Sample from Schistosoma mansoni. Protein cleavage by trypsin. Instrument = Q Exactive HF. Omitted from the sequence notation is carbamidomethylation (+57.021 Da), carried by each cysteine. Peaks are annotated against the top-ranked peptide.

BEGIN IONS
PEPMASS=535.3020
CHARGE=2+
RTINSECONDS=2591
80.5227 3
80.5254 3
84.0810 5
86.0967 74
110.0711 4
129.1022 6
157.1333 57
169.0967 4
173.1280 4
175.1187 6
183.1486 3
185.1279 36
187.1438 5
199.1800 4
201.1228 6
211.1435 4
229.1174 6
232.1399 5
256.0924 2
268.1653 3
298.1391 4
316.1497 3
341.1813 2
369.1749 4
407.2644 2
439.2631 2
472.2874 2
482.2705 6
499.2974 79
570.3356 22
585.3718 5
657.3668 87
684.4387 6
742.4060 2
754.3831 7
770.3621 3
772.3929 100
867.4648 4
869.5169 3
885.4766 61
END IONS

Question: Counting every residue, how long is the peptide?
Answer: The peptide has 11 residues.

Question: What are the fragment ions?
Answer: y1 at 175.1187 | y2 at 232.1399 | y5 at 499.2974 | y6 at 570.3356 | y7 at 657.3668 | y8 at 772.3929 | y9 at 885.4766 | b2 at 185.1279 | y8-H2O at 754.3831 | y9-H2O at 867.4648 | a2 at 157.1333 | internal AP at 169.0967 | internal LD-CO at 201.1228 | internal LD at 229.1174 | internal PAV at 268.1653 | internal LDS-H2O at 298.1391 | internal LDS at 316.1497 | L/I immonium at 86.0967

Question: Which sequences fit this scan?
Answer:
#1 ALLDSAPAVGR, 99%

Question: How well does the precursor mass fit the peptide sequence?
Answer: Computed m/z 535.3037, giving -3.1 ppm error.

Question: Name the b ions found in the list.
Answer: b2.